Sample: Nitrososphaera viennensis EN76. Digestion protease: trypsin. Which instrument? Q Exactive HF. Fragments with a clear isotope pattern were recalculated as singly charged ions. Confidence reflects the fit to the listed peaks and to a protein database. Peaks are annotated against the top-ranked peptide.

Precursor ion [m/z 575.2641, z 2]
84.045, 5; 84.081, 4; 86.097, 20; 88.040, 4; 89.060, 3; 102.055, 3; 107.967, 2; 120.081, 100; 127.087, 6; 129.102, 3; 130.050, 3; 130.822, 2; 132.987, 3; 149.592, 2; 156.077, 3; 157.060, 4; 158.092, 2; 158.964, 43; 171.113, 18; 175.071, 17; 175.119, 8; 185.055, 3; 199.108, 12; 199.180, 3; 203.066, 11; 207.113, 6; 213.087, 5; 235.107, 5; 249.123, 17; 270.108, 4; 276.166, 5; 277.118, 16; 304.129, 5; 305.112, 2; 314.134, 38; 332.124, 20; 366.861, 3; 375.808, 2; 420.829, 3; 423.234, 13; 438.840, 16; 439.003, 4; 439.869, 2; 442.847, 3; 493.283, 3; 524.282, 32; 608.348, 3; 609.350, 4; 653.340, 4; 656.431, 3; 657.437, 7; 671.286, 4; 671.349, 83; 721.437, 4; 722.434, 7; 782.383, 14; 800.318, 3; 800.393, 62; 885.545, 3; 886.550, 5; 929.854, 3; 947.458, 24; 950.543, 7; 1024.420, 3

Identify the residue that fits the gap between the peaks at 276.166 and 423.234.
Gap: 147.068 | Match: phenylalanine (F) | Residue mass: 147.068

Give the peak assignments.
mz,ion
175.119,y1
276.166,y2
423.234,y3
524.282,y4
671.349,y5
800.393,y6
947.458,y7
203.066,b2
158.092,y1-NH3
653.340,y5-H2O
782.383,y6-H2O
185.055,b2-H2O
332.124,b3-H2O
88.040,a1
175.071,a2
207.113,int(SF-CO)
235.107,int(SF)
249.123,int(FT)
277.118,int(FE)
84.045,imm. E-H2O
102.055,imm. E
120.081,imm. F

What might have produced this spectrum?
DSFEFTFTR [confident]

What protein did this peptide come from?
Blue (type 1) copper domain-containing protein (NVIE_025630, A0A060HMW5), residues 231 to 239.

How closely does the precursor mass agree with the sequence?
Calculated m/z 575.2642 implies an error of -0.2 ppm.